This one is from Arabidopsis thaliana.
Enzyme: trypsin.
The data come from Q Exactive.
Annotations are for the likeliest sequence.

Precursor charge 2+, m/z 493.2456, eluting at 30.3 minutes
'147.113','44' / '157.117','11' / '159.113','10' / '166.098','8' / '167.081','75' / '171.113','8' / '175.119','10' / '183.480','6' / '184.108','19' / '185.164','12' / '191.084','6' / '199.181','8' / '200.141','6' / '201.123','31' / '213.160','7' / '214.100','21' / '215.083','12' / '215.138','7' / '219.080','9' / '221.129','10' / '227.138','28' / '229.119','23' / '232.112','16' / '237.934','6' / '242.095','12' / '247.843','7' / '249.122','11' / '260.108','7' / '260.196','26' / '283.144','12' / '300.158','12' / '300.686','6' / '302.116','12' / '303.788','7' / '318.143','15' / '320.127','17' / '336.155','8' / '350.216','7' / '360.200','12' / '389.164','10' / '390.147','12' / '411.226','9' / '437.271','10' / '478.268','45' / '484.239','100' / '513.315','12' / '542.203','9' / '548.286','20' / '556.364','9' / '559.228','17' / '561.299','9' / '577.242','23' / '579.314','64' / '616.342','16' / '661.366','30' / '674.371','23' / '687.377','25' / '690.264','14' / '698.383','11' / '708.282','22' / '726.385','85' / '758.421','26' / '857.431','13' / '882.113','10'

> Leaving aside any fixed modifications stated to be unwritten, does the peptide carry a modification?
None.

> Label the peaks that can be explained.
y1 = 147.113, y2 = 260.196, y4 = 478.268, y5 = 579.314, y6 = 726.385, y7 = 857.431, b2 = 260.108, y5-H2O = 561.299, b2-H2O = 242.095, b3-H2O = 389.164, b3-NH3 = 390.147, b5-H2O = 577.242, b6-H2O = 708.282, a2 = 232.112, parent-H2O++ = 484.239, int SM-CO = 191.084, int SM = 219.080, int FT-CO = 221.129, int FT = 249.122, int TSM-H2O = 302.116, int FTS-H2O = 318.143, int TSM = 320.127, int FTS = 336.155

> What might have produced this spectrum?
QMFTSMIK [very strong, 99%]